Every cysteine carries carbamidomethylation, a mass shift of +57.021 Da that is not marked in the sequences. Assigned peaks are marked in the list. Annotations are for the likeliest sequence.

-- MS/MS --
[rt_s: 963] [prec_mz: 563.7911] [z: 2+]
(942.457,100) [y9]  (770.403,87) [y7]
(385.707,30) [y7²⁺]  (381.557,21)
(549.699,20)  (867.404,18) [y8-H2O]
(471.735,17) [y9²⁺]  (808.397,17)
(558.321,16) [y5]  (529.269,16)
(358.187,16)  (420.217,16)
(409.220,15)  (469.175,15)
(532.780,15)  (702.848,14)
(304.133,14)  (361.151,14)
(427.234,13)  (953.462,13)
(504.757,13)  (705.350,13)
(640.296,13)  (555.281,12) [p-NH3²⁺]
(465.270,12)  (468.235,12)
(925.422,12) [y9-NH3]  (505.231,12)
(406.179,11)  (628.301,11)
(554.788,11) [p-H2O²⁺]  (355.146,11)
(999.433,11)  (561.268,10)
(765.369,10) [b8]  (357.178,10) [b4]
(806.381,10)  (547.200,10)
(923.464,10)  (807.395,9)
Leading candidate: ALGDPDPVQSK - 90%
Formula: C48H79N13O18; Calculated mass: 1125.5666 Da; Share of listed intensity explained: 46%; Bond coverage: 4 of 10; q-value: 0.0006; Protein: Dynamin-related GTPase (CHLRE_17g724150v5, A0A2K3CQI1); Protein positions: 326-336; Species: Chlamydomonas reinhardtii; Order taken from the database: A1-L2, G3-D4, P5-D6, P7-V8, Q9-K11

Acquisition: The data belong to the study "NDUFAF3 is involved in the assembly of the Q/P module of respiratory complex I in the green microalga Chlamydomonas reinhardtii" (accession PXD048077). The sample comes from Chlamydomonas reinhardtii. Sample details: material: purified mitochondria; extract: immunoprecipitation eluate. The protease used was trypsin. The instrument in this experiment was Q Exactive.